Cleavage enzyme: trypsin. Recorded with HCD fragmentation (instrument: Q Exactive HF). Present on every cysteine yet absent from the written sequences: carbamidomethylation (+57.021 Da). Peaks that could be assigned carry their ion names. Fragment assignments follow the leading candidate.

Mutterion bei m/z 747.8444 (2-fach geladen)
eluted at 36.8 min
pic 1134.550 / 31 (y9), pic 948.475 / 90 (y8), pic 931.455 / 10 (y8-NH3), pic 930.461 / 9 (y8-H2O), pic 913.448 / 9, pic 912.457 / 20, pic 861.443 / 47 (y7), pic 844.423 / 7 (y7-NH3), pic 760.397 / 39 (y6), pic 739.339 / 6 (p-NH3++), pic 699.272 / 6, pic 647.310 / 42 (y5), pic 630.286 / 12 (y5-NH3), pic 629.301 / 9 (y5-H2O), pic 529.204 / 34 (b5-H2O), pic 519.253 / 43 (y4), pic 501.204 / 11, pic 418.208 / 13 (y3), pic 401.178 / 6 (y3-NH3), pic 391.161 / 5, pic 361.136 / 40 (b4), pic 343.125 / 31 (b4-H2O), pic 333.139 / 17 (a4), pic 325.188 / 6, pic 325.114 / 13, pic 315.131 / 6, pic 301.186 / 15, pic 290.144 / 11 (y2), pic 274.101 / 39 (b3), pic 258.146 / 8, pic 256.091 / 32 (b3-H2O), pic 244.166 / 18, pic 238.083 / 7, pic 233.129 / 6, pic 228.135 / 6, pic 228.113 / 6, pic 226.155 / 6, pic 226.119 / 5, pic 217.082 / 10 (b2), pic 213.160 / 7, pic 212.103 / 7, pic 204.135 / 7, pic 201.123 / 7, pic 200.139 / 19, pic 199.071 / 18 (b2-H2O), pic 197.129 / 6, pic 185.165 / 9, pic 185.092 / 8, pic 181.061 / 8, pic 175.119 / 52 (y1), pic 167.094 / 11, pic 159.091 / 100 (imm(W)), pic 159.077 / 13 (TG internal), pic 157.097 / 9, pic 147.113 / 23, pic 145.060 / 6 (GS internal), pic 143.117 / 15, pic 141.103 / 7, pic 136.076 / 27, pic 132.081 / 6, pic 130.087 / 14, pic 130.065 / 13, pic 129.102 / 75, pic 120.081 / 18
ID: [Formyl]-STGSWSTLQTQDR
Conf.: 0.90
PTMs: formylation on the N-terminus | Error: -0.3 ppm | Matched intensity: 63% | Backbone bonds with an ion: 11 of 12 | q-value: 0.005 | Order not fixed by the main ion series: S1-T2